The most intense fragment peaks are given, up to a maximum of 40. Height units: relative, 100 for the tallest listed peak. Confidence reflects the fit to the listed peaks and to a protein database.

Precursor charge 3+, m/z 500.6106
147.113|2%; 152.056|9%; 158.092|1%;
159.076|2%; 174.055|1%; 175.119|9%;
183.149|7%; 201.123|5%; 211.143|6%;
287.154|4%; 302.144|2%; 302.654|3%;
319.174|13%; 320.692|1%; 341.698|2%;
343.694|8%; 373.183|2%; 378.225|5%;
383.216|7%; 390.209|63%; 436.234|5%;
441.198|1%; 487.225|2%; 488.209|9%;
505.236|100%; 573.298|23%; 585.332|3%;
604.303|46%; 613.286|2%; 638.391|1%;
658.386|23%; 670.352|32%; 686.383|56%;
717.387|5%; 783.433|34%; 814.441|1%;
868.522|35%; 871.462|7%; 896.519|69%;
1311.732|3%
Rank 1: TSLRDIPLVN[Deamidated]AGSR, secure, 99%
Mods: deamidation on N10 | Molecular formula: C63H110N20O22 | Theoretical neutral mass: 1498.8104 Da | Intensity explained: 88% | Bonds covered: 9 of 13 | Species: Caenorhabditis elegans | Precursor neutral mass: 1498.810 Da | Residues the ladder does not order: T1-S2, L3-D5, G12-S13
Annotation: 158.092 y1-NH3, 175.119 y1, 183.149 internal IP-CO, 201.123 internal SL, 211.143 internal IP, 287.154 b5^2, 302.144 y3-NH3, 302.654 y6^2, 319.174 y3, 343.694 b6^2, 373.183 y4-NH3, 383.216 b7-H2O^2, 390.209 y4, 487.225 y5-H2O, 488.209 y5-NH3, 505.236 y5, 573.298 b5, 604.303 y6, 658.386 a6, 686.383 b6, 717.387 y7, 783.433 b7, 814.441 y8, 868.522 a8, 896.519 b8, 1311.732 y12

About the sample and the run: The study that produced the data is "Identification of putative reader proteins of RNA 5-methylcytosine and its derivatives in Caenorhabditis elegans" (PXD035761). The analysed material came from Caenorhabditis elegans. Whole-worm lysate pulldown with biotinylated modified RNA baits; TCEP reduction, iodoacetamide alkylation, Lys-C/trypsin digestion, C18 desalting; nano RP-LC (50 cm EASY-Spray C18, 4 h gradient) on Q Exactive, DDA top-15 HCD; MaxQuant, iBAQ. Sample conditions: material: whole worm lysate, RNA bait pulldown; time: gravid adult; medium: NGM plates with E. coli HB101. The proteins were cleaved with trypsin. The mass spectrometer used for acquisition was Q Exactive. The software merged each recognised isotope cluster into one peak at charge 1.